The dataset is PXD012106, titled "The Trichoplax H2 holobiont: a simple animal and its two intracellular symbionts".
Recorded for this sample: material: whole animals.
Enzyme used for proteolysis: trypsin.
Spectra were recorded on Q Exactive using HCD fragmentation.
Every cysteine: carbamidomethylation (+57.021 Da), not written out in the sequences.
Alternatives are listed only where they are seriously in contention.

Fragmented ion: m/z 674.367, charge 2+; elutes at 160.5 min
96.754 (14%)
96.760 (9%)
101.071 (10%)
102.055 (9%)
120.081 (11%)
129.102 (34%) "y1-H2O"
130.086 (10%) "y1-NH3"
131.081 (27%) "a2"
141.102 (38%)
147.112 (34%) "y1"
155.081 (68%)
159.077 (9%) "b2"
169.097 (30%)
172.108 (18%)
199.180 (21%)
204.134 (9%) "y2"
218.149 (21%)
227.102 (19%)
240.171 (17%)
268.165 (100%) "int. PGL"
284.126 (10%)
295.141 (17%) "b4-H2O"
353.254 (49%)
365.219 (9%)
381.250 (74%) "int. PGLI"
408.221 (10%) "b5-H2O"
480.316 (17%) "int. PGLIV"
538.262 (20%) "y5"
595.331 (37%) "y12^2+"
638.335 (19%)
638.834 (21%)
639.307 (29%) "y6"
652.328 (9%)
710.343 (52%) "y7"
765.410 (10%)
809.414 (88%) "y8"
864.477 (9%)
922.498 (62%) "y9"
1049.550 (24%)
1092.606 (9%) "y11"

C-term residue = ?
K = lysine.

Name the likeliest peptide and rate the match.
SAPGLIVATGNYGK [firm, 99%]
Another precursor seems to contribute: APEGQVITADFAK/2 at m/z 673.85, with b2 169.097, y2 218.149, y3 365.219, y6 652.328, y7 765.410, y8 864.477